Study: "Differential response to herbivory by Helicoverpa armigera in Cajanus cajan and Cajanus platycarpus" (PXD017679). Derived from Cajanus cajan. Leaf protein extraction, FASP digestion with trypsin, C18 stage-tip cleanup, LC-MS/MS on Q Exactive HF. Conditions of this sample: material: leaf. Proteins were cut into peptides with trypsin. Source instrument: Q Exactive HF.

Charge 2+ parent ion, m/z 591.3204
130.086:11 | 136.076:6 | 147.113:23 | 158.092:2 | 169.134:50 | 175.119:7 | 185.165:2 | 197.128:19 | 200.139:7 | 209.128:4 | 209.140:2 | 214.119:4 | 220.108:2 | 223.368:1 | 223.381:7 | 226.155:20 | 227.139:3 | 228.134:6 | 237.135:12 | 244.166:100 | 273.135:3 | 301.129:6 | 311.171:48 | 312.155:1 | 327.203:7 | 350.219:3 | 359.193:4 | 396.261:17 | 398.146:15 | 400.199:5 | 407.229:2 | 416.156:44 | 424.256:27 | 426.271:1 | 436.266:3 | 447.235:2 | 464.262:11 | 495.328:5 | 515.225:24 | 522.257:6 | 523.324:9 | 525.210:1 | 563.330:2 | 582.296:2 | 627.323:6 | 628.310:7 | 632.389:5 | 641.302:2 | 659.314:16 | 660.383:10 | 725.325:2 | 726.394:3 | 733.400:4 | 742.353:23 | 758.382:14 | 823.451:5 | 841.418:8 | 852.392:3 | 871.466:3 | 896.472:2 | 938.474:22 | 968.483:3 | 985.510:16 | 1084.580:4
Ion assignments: [(244.166, "y2"), (169.134, "a2"), (311.171, "b3"), (416.156, "int(HYD)"), (424.256, "b4"), (515.225, "int(VHYD)"), (147.113, "y1"), (938.474, "b8"), (226.155, "y2-H2O"), (197.128, "b2"), (396.261, "a4"), (659.314, "y5"), (985.510, "y8"), (758.382, "y6"), (237.135, "int(VH)"), (130.086, "y1-NH3"), (464.262, "int(NIVH)"), (660.383, "b6"), (523.324, "b5"), (200.139, "int(NI-CO)"), (327.203, "int(VNI)"), (301.129, "int(HY)"), (228.134, "int(NI)"), (136.076, "imm(Y)"), (522.257, "y4"), (495.328, "a5"), (632.389, "a6"), (400.199, "int(VHY)"), (823.451, "b7"), (1084.580, "y9"), (214.119, "int(VN)"), (359.193, "y3"), (968.483, "y8-NH3"), (871.466, "y7"), (350.219, "int(IVH)"), (227.139, "y2-NH3"), (273.135, "int(HY-CO)"), (641.302, "y5-H2O"), (407.229, "b4-NH3"), (209.140, "int(VH-CO)"), (426.271, "int(VNIV)")]
What it could be:
#1 PVNIVHYDPK	near certain, 99%
Modifications: none | Elemental formula: C55H84N14O15 | Monoisotopic mass: 1180.6241 Da | Bonds covered: 9 of 9 | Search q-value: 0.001 | Stretches of unproven order: none